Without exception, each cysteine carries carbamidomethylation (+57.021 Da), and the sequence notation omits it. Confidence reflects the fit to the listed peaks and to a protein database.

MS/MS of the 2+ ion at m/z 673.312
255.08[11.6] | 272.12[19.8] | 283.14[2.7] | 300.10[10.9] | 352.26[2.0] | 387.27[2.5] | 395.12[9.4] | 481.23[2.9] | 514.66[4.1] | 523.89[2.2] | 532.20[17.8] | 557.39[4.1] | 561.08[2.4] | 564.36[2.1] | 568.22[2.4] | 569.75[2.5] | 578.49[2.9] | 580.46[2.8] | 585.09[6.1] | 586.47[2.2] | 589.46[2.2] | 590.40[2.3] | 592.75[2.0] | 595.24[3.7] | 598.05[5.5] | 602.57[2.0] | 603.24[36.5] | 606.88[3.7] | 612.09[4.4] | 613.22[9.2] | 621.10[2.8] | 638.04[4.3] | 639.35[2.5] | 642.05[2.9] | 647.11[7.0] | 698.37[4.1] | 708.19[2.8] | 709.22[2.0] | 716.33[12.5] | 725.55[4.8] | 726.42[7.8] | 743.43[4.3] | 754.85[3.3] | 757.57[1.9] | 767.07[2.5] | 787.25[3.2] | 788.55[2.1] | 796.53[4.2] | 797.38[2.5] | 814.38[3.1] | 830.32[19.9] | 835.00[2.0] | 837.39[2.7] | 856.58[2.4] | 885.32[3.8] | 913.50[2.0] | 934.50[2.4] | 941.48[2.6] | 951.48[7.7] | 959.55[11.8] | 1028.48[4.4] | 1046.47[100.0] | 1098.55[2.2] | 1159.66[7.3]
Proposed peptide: WLSENIAHFGGD
Confidence: high, 99%
Monoisotopic mass: 1344.6099 Da; Intensity explained: 68%; Bonds covered: 9 of 11; Termini: one end was not made by the enzyme
Fragment ions: 272.12 (a2), 300.10 (b2), 387.27 (b3), 395.12 (y4), 532.20 (y5), 603.24 (y6), 613.22 (b5-17), 698.37 (y7-18), 716.33 (y7), 726.42 (b6-17), 743.43 (b6), 814.38 (b7), 830.32 (y8), 934.50 (b8-17), 941.48 (y9-18), 951.48 (b8), 959.55 (y9), 1028.48 (y10-18), 1046.47 (y10), 1098.55 (b9), 1159.66 (y11)

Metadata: Organisms in this study: Mus musculus and Rattus norvegicus. Sample conditions: material: brain membrane fraction; treatment: affinity purification with anti-GBRA1; method: Orbitrap Elite, CID top10. Protein digestion was performed with trypsin. Fragment masses are of low resolution, good to about 0.5 m/z.